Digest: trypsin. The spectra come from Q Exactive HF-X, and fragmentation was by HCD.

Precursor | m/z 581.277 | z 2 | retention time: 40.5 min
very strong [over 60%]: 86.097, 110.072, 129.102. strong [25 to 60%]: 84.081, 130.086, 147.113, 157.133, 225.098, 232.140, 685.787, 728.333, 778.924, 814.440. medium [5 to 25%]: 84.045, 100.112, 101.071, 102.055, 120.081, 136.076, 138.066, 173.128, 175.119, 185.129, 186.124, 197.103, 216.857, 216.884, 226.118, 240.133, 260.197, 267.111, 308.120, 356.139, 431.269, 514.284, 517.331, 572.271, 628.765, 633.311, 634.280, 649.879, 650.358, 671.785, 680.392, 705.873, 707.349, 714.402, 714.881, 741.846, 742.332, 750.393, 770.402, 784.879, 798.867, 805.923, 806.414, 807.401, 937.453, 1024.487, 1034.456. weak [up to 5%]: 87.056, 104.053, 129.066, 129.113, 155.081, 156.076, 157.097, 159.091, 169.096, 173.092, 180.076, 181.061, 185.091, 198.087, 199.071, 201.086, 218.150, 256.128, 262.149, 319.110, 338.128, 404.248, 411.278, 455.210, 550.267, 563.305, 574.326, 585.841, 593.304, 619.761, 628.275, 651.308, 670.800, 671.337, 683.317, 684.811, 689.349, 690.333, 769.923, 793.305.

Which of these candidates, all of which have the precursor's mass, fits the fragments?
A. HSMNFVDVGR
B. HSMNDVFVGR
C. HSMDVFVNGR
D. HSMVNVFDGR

Answer: D
b and y ions matched to peaks: 7 for A, 7 for B, 7 for C and 10 for D.

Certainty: almost certain, 99%
Fragment assignments: [(110.072, "H immonium"), (232.140, "y2"), (225.098, "b2"), (572.271, "precursor-H2O++"), (1024.487, "y9"), (120.081, "F immonium"), (937.453, "y8"), (707.349, "y6"), (806.414, "y7"), (175.119, "y1"), (197.103, "a2"), (356.139, "b3"), (87.056, "N immonium"), (455.210, "b4"), (129.113, "R immonium"), (593.304, "y5"), (338.128, "b3-H2O"), (104.053, "M immonium")]